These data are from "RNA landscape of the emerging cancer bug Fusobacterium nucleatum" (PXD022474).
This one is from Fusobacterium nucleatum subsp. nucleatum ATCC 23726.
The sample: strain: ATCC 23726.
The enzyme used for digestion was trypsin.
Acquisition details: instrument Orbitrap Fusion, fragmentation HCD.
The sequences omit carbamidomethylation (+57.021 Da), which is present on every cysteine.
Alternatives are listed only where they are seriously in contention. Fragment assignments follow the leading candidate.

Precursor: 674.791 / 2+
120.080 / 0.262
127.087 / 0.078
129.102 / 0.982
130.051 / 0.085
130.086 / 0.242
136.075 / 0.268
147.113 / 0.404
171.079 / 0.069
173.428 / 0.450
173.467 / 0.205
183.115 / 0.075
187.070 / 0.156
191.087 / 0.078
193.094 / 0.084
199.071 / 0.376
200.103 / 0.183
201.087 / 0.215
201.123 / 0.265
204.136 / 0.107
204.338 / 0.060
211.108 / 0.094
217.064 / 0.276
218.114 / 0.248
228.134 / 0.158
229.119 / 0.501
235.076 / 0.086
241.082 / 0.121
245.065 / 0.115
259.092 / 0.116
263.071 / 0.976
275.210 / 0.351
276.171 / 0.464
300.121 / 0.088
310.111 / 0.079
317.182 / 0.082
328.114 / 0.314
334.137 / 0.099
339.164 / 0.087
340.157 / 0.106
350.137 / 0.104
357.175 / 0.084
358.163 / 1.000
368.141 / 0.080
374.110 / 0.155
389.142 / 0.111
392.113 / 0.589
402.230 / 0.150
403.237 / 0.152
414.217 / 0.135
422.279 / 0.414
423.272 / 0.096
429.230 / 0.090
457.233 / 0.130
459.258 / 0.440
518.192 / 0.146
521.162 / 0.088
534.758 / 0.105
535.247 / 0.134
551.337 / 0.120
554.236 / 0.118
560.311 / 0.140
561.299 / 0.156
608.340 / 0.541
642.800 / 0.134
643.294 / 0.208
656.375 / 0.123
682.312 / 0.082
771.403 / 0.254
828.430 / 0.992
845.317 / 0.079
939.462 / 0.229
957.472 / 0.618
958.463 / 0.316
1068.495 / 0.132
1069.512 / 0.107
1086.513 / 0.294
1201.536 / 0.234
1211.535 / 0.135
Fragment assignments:
147.113  y1 +K
275.210  y2 +K
422.279  y3 +F
608.340  y5 +GE
771.403  y6 +Y
828.430  y7 +G
957.472  y8 +E
1086.513  y9 +E
1201.536  y10 +D
263.071  b2 +M[+15.9949]D
392.113  b3 +E
521.162  b4 +E
129.102  y1-H2O
130.086  y1-NH3
939.462  y8-H2O
1068.495  y9-H2O
534.758  y9-H2O++
535.247  y9-NH3++
199.071  b2-CH4SO
328.114  b3-CH4SO
235.076  a2
350.137  int(EGY)
120.080  imm. F
136.075  imm. Y
Hits:
  M[+15.9949]DEEGYGEFKK	99%
Elemental formula: C58H85N13O22S
Monoisotopic mass: 1347.5653 Da
Bonds covered: 9 of 10
Protein match: Multifunctional fusion protein (msrB, D5RDT2)
Position in protein: 481-491
Protein's organism: Fusobacterium nucleatum
Order taken from the database: G7-E8